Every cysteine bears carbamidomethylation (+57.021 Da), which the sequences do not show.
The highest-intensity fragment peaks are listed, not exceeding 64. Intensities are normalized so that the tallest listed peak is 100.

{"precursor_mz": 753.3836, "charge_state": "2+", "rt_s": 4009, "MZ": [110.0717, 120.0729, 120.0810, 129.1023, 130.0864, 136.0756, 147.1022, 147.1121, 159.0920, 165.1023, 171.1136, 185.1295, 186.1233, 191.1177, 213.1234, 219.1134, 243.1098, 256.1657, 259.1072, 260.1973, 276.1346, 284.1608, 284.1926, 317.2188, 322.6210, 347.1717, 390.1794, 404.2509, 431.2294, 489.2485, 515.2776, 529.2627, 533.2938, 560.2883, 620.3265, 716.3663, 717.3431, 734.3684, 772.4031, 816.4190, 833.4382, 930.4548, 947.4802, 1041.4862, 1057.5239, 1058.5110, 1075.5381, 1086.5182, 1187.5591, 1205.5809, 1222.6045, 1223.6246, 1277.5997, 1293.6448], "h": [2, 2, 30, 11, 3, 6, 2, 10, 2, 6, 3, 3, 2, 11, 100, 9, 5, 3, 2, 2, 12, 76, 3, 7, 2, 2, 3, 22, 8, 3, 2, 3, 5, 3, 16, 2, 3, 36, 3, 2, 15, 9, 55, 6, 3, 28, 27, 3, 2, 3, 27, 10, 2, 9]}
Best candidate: [+42.0106]-AVAFQNVNSESGLK
Assignment confidence: 0.99
Molecular formula: C65H104N18O23
Monoisotopic mass: 1504.7522 Da
Mass error: +0.3 ppm
Explained intensity: 91%
Backbone bonds with an ion: 12 of 13
Protein: Translation elongation factor EF1B beta/delta subunit guanine nucleotide exchange domain-containing protein (A0A3Q7EMP9)
Precursor neutral mass: 1504.753 Da
Order not fixed by the main ion series: A1-V2
Peak identities: 213.1234 is b2+, 284.1608 is b3+, 947.4802 is y9+, 734.3684 is y7+, 120.0810 is immonium F, 1058.5110 is y10-NH3+, 1075.5381 is y10+, 1222.6045 is y11+, 404.2509 is y4+, 620.3265 is y6+, 833.4382 is y8+, 276.1346 is int(FQ), 129.1023 is y1-H2O+, 191.1177 is int(AF-CO), 147.1121 is y1+, 1293.6448 is y12+, 219.1134 is int(AF), 930.4548 is y9-NH3+, 431.2294 is b4+, 317.2188 is y3+, 243.1098 is int(QN), 533.2938 is y5+, 717.3431 is y7-NH3+, 171.1136 is int(VA), 529.2627 is y10-H2O++, 1057.5239 is y10-H2O+, 256.1657 is a3+, 130.0864 is y1-NH3+, 390.1794 is int(FQN), 772.4031 is b7+, 1205.5809 is y11-NH3+, 185.1295 is a2+, 489.2485 is int(FQNV), 515.2776 is y5-H2O+, 260.1973 is y2+, 347.1717 is int(AFQ)

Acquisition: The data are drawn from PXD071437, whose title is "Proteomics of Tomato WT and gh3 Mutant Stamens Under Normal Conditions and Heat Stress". Species sampled: Solanum lycopersicum. Sample details: strain: Micro-Tom; material: stamens from 10 mm floral buds. Enzyme: trypsin. Spectrometer: Q Exactive.